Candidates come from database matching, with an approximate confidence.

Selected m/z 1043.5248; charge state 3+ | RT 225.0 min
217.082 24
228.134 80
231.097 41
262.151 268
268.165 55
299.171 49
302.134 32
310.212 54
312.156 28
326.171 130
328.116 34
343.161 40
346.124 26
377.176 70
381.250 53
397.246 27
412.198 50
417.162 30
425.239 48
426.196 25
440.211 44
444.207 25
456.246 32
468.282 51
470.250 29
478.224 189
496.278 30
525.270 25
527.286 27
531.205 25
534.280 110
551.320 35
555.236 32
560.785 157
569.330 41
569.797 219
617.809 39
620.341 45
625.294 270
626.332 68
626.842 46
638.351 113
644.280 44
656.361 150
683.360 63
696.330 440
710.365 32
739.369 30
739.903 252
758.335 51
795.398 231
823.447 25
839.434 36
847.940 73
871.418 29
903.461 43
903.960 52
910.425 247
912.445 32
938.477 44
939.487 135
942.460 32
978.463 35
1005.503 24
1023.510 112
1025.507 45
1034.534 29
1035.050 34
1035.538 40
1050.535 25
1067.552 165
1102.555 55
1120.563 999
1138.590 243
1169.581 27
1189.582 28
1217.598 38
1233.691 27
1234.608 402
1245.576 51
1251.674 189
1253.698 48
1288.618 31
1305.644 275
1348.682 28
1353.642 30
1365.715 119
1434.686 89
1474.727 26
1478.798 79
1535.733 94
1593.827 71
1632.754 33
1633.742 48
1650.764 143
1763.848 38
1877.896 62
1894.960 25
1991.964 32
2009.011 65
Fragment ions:
  262.151 y2 +SR
  377.176 y3 +D
  478.224 y4 +T
  625.294 y5 +F
  696.330 y6 +A
  795.398 y7 +V
  910.425 y8 +D
  1023.510 y9 +L
  1120.563 y10 +P
  560.785 y10^2+
  1234.608 y11 +N
  617.809 y11^2+
  1305.644 y12 +A
  1434.686 y13 +E
  1535.733 y14 +T
  1650.764 y15 +D
  1763.848 y16 +L
  1877.896 y17 +N
  310.212 b3 +LPV
  381.250 b4 +A
  468.282 b5 +S
  569.330 b6 +T
  656.361 b7 +S
  939.487 b9 +PW
  1067.552 b10 +Q
  1138.590 b11 +A
  1251.674 b12 +L
  1365.715 b13 +N
  1478.798 b14 +L
  1593.827 b15 +D
  1894.960 b18 +TEA
  2009.011 b19 +N
  1005.503 y9-H2O
  1102.555 y10-H2O
  1288.618 y12-NH3
  1632.754 y15-H2O
  1633.742 y15-NH3
  551.320 b6-H2O
  638.351 b7-H2O
  1348.682 b13-NH3
  1991.964 b19-NH3
  217.082 internal-DT
  228.134 internal-LN
  231.097 internal-TE
  268.165 internal-PVA
  299.171 internal-ALN
  302.134 internal-TEA
  326.171 internal-PLD
  328.116 internal-DTE-H2O
  343.161 internal-NLD
  346.124 internal-DTE
  412.198 internal-PWQ
  417.162 internal-DTEA
  425.239 internal-PLDV
  440.211 internal-NPLD
  444.207 internal-NLDT
  456.246 internal-LNLD
  496.278 internal-PLDVA
  710.365 internal-PWQALN
Candidate peptides:
* LPVASTSPWQALNLDTEANPLDVAFTDSR, 95%
Modified residues: none
Chemical formula: C138H214N36O47
Theoretical neutral mass: 3127.5462 Da
Explained intensity: 77%
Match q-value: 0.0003
Measured neutral mass: 3127.553 Da

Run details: Sample details: organism: Synechococcus; treatment: cyanophage infection. The peptides result from digestion with trypsin. Instrument: Q Exactive; fragmentation: HCD.